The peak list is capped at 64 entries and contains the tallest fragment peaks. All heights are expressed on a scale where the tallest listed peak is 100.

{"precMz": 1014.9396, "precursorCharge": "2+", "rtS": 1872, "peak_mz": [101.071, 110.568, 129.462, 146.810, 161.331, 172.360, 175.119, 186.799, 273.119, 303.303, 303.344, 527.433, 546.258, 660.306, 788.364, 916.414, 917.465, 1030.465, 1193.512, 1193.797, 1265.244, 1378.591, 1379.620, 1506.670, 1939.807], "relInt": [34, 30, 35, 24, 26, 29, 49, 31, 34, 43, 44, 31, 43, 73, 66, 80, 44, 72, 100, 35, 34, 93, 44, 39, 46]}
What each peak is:
175.119 → y(1) +R
546.258 → y(4) +NQE
660.306 → y(5) +N
788.364 → y(6) +Q
916.414 → y(7) +Q
1030.465 → y(8) +N
1193.512 → y(9) +Y
1378.591 → y(11) +GQ
1506.670 → y(12) +Q
273.119 → int. SGQ
101.071 → immonium Q
Candidate sequences:
#1 YSSGQQGQYNQQNNQER (99%)
PTMs: none; Formula: C81H121N29O33; Theoretical neutral mass: 2027.8682 Da; Precursor mass error: -1.7 ppm; Intensity explained: 58%; Backbone bonds with an ion: 9 of 16; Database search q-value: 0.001; Termini: one end was not made by the enzyme; Residues whose order the peaks leave open: Y1-Q5, G7-Q8, N14-E16

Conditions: The peptides result from digestion with trypsin. The method of fragmentation was HCD.